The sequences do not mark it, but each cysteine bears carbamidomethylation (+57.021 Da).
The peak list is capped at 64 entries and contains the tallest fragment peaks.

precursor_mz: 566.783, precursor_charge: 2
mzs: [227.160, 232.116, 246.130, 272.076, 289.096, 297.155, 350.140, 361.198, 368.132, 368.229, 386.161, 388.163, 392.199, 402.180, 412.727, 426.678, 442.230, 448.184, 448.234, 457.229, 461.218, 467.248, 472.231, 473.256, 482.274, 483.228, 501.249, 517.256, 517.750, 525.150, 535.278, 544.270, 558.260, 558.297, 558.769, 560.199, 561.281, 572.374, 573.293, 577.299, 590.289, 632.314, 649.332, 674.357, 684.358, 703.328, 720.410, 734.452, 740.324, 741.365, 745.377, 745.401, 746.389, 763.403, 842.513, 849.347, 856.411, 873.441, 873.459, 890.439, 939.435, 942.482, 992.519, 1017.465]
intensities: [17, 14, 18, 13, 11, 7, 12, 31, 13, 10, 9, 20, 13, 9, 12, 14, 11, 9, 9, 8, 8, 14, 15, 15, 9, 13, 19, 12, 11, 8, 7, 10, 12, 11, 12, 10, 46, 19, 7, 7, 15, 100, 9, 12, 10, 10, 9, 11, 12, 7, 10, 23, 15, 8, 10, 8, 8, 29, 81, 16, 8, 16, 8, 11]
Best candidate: VCQLAAEWR (very strong, 99%)
Share of listed intensity explained: 38%
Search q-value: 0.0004
Organism: Chlamydomonas reinhardtii
Interpreted peaks: y2 at 361.198, b3 at 388.163, CQL internal at 402.180, y3-H2O at 472.231, a4 at 473.256, b4 at 501.249, y8++ at 517.256, y4 at 561.281, y5 at 632.314, y6 at 745.401, y7 at 873.459

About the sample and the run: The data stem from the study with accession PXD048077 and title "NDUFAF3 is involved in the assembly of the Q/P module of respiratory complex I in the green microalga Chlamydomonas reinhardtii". Source organism: Chlamydomonas reinhardtii. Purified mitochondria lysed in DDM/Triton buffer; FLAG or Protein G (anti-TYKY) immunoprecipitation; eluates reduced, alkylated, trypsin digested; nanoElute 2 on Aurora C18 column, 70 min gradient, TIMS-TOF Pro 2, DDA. Sample conditions: material: purified mitochondria; extract: immunoprecipitation eluate. Digestion protease: trypsin. Instrument = Q Exactive.